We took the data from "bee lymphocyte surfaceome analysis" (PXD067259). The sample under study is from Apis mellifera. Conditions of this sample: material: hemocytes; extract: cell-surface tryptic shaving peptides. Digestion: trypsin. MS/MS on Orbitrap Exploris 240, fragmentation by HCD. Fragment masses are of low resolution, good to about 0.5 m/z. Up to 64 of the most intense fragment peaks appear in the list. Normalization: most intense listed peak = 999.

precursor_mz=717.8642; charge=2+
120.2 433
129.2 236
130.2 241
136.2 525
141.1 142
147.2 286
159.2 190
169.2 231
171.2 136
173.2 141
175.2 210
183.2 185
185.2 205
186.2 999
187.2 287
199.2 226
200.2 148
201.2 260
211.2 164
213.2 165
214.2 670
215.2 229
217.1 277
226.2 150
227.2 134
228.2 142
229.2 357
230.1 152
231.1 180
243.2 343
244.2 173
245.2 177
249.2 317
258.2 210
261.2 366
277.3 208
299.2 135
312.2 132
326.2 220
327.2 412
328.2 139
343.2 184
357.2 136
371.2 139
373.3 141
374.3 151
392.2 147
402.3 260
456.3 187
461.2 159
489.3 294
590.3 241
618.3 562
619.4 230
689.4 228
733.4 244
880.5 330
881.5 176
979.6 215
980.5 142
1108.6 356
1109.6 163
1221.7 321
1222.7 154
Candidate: NVIEVFSEDLNR (almost certain)
Modifications: none
Elemental formula: C62H99N17O22
Mass error: -0.8 ppm
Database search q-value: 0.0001
Protein match: Uncharacterized protein LOC725844 (LOC725844, A0A7M7G1Z6)
Interpreted peaks: 186.2 a2 | 214.2 b2 | 120.2 F immonium | 327.2 b3 | 1108.6 y9 | 880.5 y7 | 1221.7 y10 | 402.3 y3 | 733.4 y6 | 979.6 y8 | 175.2 y1 | 456.3 b4 | 881.5 y7 isotope | 1109.6 y9 isotope | 1222.7 y10 isotope | 980.5 y8 isotope | 299.2 a3